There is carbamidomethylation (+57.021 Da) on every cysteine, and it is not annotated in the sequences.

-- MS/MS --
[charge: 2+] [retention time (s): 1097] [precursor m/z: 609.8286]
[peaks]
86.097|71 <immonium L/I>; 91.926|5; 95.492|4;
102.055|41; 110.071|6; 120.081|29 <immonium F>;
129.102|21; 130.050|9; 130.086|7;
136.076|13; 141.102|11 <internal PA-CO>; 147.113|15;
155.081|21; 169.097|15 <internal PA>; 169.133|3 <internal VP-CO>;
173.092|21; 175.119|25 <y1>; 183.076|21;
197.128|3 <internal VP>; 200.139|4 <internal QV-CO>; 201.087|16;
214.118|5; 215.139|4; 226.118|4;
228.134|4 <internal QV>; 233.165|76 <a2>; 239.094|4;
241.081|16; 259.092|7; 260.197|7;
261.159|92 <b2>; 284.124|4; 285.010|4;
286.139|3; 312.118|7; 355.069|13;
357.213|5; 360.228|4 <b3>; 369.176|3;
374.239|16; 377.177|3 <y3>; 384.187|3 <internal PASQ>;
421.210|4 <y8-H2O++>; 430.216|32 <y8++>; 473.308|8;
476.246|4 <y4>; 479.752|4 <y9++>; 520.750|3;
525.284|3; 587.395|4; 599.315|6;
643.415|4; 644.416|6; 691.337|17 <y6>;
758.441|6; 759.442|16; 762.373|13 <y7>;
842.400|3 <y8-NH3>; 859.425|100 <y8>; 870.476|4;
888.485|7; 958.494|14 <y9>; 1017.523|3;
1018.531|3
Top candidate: IFVPASQVSDR (confident)
Modified residues: none | Elemental formula: C54H87N15O17 | Calculated monoisotopic mass: 1217.6404 Da | Precursor error: +1.8 ppm | Intensity explained: 59% | Cleavages seen: 7 of 10 | Protein: 4-hydroxy-3-methylbut-2-enyl diphosphate reductase (ispH, A3DDC0) | Protein positions: 421-431 | Species: Acetivibrio thermocellus | Observed mass: 1217.643 Da

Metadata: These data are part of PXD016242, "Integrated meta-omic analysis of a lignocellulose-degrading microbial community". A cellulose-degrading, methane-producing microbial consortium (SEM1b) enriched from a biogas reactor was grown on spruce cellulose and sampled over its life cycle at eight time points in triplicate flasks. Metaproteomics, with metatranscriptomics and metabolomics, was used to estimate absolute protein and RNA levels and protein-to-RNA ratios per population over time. Sample conditions: organism: SEM1b microbial consortium (Ruminiclostridium thermocellum, Coprothermobacter proteolyticus, Methanothermobacter thermautotrophicus and others); material: cells from culture; medium: spruce cellulose medium; time: 13 h. Proteolysis was carried out with trypsin. The fragmentation method was HCD, and the measurements were made on Q Exactive.